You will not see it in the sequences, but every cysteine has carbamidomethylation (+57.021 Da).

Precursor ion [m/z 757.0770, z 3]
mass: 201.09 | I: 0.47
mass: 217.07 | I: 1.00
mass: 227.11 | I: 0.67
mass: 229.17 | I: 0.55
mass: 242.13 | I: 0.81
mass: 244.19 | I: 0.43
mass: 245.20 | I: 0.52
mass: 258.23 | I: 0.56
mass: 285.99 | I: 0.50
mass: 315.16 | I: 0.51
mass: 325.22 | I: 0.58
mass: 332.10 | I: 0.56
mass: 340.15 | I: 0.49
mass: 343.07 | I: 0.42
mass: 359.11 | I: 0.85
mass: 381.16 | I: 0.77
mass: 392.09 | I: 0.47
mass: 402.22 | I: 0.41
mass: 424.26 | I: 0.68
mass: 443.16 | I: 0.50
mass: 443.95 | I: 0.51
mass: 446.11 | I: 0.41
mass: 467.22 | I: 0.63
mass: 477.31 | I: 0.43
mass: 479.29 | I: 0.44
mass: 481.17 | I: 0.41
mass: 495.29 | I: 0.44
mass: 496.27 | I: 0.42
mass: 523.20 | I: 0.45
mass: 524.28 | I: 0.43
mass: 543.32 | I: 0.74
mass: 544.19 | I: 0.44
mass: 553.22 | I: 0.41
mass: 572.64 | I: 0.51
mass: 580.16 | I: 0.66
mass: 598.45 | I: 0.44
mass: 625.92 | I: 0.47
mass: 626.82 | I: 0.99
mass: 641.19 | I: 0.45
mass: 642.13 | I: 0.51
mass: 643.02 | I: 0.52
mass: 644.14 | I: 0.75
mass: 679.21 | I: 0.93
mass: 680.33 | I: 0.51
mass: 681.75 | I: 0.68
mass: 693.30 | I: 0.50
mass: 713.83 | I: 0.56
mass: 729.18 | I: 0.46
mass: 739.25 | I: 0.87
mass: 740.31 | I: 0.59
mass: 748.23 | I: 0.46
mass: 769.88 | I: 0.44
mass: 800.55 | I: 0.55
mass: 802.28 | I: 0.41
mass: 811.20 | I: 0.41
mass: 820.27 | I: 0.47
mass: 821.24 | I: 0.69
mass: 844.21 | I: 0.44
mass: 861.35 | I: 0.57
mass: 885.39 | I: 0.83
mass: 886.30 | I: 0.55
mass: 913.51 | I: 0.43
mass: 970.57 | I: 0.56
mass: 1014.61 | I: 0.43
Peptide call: VPAGVVGVISPFNFPFFLSM(ox)K
Certainty: 0.90
Modifications: oxidation on M20; Chemical formula: C111H165N23O26S; Bond coverage: 7 of 20; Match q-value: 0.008; Protein: Benzaldehyde dehydrogenase YfmT (yfmT, O06478); Precursor neutral mass: 2268.209 Da; Residues the ladder does not order: V1-G4, G7-I9, S10-F14, P15-F16, F17-L18, S19-K21
Fragment ions:
m/z 325.22: b4
m/z 381.16: y3
m/z 424.26: b5
m/z 523.20: b6
m/z 641.19: y5
m/z 739.25: y12^2+
m/z 885.39: y7
m/z 886.30: y7 isotope

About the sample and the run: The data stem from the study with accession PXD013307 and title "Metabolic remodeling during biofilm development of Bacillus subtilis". The sample comes from Bacillus subtilis subsp. subtilis NCIB 3610 = ATCC 6051 = DSM 10. Recorded for this sample: strain: NCIB 3610; material: pellicle biofilm cells; time: 32 h. Enzyme: trypsin. Frag. method: HCD. MS2 resolution: low (0.5 m/z tolerance).